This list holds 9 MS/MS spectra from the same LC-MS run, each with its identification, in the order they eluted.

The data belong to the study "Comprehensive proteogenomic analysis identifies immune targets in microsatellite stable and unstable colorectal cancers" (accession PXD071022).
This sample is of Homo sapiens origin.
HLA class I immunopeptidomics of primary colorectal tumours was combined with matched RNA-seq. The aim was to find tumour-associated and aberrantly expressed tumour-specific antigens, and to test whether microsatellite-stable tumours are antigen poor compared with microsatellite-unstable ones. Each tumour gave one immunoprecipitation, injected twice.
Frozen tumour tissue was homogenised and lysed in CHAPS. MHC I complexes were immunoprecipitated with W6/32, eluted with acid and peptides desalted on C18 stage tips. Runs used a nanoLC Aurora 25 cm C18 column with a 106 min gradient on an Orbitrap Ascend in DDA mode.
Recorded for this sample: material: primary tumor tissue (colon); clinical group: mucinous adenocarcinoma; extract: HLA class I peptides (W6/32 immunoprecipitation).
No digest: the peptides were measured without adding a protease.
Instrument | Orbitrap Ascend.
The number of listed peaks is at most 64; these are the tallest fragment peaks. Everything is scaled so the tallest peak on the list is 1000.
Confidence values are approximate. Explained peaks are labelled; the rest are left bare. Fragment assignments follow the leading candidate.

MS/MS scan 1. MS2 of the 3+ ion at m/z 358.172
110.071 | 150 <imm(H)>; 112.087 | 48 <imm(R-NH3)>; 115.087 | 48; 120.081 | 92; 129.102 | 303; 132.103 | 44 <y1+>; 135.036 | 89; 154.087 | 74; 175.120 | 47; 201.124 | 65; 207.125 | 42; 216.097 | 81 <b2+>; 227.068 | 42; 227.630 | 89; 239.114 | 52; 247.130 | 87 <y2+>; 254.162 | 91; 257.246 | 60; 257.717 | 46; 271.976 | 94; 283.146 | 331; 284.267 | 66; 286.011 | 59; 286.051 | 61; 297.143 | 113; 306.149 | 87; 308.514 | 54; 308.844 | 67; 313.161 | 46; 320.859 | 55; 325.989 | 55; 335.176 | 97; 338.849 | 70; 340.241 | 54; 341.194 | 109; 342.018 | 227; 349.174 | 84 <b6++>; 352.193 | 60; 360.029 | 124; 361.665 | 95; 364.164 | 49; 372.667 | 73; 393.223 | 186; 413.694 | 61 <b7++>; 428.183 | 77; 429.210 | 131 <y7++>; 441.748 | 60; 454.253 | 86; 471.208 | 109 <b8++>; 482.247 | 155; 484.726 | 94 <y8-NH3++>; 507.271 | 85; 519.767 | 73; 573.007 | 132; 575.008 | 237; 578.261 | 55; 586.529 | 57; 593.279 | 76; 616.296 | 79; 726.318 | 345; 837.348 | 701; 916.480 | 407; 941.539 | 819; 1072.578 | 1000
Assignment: SQSRTHEDL 0.90
PTMs: none
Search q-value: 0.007
Source protein: Insulin-like growth factor-binding protein 4 (IGFBP4, P22692)

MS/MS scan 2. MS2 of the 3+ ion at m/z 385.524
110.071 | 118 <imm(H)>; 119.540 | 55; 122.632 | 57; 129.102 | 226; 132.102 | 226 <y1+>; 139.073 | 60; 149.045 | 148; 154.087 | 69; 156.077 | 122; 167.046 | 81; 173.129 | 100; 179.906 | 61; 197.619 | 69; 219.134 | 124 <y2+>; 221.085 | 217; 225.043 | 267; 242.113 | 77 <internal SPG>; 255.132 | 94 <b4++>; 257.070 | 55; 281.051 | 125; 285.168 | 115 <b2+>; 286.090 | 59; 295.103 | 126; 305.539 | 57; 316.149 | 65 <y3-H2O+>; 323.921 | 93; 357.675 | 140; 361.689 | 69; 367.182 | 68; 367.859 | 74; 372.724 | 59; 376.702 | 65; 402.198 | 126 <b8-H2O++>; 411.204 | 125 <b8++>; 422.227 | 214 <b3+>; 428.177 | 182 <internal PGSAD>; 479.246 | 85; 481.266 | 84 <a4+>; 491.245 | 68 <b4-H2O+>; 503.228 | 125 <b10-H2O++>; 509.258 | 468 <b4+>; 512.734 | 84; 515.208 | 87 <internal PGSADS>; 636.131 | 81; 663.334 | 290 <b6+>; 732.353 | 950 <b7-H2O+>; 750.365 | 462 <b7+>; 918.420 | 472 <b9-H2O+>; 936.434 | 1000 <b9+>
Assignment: RQHSPGSADSL 0.99
PTMs: none
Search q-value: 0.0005
Source protein: Protein CBFA2T2 (CBFA2T2, O43439)

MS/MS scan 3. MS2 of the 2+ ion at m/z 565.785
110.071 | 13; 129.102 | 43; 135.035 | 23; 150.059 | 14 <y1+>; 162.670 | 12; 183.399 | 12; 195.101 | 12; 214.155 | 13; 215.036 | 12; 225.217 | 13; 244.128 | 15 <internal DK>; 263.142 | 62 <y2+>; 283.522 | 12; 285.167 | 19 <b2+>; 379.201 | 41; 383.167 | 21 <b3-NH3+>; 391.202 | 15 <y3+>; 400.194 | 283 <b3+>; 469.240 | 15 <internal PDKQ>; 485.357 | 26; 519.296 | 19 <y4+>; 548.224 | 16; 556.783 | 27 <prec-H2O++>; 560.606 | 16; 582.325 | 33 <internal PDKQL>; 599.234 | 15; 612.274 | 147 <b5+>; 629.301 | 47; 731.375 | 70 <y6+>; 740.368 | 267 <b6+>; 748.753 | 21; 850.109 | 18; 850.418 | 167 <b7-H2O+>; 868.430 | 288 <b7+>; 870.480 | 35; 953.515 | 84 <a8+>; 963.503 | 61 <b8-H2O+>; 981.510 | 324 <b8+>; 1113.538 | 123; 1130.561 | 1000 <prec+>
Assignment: RQDPDKQLM 0.99
PTMs: none
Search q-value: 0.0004
Source protein: E3 ubiquitin-protein ligase UHRF1 (UHRF1, Q96T88)

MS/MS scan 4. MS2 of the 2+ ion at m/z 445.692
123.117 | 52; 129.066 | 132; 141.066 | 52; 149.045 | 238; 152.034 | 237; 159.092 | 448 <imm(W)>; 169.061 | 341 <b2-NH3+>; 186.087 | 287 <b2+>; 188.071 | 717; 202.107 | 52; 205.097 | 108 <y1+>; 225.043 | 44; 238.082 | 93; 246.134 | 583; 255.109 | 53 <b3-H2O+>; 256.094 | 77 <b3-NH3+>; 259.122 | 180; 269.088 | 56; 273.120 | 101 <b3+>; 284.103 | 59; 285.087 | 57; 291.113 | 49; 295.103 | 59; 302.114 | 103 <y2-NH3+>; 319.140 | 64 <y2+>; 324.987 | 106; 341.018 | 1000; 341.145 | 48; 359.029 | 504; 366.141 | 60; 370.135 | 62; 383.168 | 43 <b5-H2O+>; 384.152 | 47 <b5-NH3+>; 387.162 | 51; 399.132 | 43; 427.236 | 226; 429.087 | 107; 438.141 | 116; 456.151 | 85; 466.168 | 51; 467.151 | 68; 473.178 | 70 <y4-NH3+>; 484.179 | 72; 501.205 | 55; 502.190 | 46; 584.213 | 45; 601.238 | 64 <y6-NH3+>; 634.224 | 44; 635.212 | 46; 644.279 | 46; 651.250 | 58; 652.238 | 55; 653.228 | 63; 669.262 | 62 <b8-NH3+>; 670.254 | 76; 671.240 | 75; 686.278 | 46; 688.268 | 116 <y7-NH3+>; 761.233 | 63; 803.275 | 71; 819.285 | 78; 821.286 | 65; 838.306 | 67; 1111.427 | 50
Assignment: GQSGAGNNW 0.99
PTMs: none
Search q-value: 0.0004

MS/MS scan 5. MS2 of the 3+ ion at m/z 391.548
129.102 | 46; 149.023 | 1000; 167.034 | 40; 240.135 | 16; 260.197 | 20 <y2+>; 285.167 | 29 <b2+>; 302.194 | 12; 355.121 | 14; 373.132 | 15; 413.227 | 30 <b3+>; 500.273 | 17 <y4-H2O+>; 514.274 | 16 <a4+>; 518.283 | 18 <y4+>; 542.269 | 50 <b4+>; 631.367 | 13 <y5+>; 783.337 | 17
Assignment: RQQEIEEKL 0.90
PTMs: none
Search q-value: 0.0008
Source protein: Arginine and glutamate-rich protein 1 (ARGLU1, Q9NWB6)

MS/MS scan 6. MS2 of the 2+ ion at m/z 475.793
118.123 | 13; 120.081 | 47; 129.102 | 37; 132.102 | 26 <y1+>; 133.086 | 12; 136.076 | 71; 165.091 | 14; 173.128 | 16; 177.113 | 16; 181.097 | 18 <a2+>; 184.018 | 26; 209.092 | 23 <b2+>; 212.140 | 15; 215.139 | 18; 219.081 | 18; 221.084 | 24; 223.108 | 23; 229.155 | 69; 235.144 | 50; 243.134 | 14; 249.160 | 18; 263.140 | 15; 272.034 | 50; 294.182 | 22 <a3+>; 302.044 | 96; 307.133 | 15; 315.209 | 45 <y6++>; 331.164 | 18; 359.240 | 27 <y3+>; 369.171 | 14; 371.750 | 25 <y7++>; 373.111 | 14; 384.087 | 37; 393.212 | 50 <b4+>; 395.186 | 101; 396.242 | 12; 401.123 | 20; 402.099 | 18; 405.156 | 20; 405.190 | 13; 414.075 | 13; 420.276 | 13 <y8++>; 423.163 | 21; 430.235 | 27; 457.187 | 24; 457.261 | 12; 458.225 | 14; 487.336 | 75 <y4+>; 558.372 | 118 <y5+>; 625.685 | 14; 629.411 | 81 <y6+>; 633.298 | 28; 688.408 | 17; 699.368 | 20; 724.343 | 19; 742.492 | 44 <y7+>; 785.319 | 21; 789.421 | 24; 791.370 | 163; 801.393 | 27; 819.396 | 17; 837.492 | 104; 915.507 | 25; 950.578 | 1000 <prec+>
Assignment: (-17.03)-QPLAAKRAL 0.99
PTMs: cyclisation to pyroglutamate on the N-terminus
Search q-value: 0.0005
Source protein: Transmembrane protein with metallophosphoesterase domain (TMPPE, Q6ZT21)

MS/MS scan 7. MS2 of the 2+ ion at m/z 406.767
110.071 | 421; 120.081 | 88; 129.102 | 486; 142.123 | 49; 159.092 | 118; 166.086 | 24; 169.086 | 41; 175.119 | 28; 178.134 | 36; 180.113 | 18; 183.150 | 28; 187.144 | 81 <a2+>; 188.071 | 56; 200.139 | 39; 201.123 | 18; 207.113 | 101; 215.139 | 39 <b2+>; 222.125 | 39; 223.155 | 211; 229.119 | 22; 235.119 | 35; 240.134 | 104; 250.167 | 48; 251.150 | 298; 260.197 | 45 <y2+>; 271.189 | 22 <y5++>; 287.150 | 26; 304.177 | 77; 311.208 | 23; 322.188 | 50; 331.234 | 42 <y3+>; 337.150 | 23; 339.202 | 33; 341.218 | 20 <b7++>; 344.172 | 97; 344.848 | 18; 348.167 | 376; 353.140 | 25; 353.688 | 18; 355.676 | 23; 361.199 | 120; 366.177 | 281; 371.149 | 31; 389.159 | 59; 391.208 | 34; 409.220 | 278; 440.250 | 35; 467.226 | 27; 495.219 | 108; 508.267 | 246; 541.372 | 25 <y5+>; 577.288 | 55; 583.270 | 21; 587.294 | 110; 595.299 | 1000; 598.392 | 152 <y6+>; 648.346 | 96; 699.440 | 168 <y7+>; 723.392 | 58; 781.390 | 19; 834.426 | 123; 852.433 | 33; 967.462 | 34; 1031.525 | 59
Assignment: ITGPIAKL 0.90
PTMs: none
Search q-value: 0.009
Source protein: Protein S100-A16 (S100A16, Q96FQ6)
Apparently also in the isolation window: HLDEKSFRW (3+), giving 251.150 -> b2+, 361.199 -> y2+, 366.177 -> b3+, 495.219 -> b4+, 508.267 -> y3+, 595.299 -> y4+, 723.392 -> y5+, 852.433 -> y6+, 967.462 -> y7+

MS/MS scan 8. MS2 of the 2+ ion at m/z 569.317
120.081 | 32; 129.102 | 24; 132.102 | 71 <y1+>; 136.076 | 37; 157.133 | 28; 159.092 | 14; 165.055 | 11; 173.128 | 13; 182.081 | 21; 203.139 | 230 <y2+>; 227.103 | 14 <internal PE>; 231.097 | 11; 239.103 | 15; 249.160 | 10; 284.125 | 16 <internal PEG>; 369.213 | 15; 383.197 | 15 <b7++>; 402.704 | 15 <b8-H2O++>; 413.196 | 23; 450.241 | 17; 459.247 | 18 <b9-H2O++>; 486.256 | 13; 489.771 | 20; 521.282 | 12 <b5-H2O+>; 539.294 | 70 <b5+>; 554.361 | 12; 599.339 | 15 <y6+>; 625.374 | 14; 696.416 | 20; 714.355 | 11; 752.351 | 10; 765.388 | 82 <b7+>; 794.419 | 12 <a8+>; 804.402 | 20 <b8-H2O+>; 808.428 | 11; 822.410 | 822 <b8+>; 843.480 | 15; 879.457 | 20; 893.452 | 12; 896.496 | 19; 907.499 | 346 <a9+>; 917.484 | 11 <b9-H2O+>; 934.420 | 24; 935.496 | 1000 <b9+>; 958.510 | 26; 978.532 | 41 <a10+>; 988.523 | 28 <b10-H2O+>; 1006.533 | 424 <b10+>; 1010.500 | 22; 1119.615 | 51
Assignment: RPPSTPEGIAL 0.99
PTMs: none
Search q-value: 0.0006
Source protein: Signal peptide peptidase (HM13, Q8TCT9)

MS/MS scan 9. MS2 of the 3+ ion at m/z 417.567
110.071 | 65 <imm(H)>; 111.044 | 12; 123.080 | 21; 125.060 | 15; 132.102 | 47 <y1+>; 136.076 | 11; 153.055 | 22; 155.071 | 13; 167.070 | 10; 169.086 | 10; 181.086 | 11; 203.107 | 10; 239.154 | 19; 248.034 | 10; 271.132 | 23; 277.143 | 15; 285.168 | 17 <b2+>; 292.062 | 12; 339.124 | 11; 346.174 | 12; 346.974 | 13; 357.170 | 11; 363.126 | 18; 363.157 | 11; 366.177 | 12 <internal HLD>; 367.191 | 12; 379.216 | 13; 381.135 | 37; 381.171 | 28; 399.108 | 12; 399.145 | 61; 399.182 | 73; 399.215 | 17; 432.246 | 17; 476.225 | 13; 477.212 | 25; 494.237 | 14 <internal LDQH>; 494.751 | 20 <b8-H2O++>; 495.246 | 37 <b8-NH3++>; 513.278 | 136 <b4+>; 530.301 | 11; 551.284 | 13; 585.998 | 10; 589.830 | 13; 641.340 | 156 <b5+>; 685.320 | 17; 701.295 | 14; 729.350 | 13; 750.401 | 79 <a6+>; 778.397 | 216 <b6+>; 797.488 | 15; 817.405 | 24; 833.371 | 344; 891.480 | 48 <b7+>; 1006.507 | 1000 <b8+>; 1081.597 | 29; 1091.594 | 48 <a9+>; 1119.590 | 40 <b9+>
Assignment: RQLDQHLDLL 0.99
PTMs: none
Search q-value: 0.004
Source protein: Laminin subunit beta-2 (LAMB2, P55268)